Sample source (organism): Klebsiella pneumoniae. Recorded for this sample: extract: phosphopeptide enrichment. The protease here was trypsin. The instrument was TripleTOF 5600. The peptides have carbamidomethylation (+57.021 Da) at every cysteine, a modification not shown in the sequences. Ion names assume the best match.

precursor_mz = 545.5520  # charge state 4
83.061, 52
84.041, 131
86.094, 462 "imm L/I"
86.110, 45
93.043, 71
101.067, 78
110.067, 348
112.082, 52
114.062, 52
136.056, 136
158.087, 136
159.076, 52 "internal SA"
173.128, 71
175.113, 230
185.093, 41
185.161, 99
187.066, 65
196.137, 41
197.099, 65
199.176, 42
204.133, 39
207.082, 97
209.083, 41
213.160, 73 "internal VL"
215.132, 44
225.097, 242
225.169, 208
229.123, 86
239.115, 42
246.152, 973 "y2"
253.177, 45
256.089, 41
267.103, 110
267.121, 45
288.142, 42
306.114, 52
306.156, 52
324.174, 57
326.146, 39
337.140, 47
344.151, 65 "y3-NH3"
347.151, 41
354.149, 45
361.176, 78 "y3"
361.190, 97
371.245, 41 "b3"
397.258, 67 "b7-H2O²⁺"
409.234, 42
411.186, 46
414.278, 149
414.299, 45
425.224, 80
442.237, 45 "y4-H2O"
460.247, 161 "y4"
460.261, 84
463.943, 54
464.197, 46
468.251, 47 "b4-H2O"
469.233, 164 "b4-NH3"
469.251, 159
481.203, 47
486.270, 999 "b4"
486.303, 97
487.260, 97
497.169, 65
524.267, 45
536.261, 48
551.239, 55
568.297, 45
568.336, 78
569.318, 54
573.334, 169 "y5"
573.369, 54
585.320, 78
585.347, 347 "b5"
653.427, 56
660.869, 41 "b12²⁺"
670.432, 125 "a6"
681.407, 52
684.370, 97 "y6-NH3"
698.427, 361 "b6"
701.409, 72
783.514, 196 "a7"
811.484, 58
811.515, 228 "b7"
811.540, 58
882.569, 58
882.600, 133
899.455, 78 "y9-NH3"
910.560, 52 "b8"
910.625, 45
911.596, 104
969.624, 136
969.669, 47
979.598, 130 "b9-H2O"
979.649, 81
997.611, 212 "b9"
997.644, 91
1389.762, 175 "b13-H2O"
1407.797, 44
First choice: RLTDVLLVSHEGSAQIVDAR - 99%
Modifications: none
Calculated mass: 2178.1757 Da
Mass error: +1.5 ppm
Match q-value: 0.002
Neutral mass: 2178.179 Da
Residues whose order the peaks leave open: R1-T3, H10-G12, S13-Q15, A19-R20